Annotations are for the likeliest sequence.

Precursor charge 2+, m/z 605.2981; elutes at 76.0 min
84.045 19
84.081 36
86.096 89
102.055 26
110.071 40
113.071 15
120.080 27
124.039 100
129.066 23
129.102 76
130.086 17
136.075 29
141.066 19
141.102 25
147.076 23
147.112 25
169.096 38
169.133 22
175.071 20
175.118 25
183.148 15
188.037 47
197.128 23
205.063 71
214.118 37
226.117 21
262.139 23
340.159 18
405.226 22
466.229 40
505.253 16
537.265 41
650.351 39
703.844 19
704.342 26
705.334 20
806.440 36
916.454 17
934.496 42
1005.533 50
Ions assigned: Imm-L/I (86.096), y1-18 (129.102), b2 (205.063), y11 (1005.533), y10 (934.496), y5 (537.265), y4 (466.229), y6 (650.351), y8 (806.440), Imm-K-17 (84.081), Imm-F (120.080), y1 (147.112), y2 (262.139), b2-64 (141.066), b5-64 (340.159), y1-17 (130.086)
Call: GM[+15.9949]AGAGVLAGFDK (99%)
Mods: oxidation on M2; Precursor error: -3.6 ppm; Backbone bonds with an ion: 8 of 12; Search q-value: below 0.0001; From protein: ADP/ATP translocase (MEDL_43957, A0A8S3TBB4); Position in protein: 301-313; Species: Mytilus edulis; Precursor neutral mass: 1208.582 Da

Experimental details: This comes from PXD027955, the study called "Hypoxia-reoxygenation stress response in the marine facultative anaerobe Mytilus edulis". The sample comes from Mytilus edulis. Sample conditions: material: digestive gland mitochondria; extract: phosphoprotein enrichment; treatment: hypoxia-reoxygenation (10 min anoxia, 15 min reoxygenation). Digested with trypsin. MS/MS acquired on Q Exactive.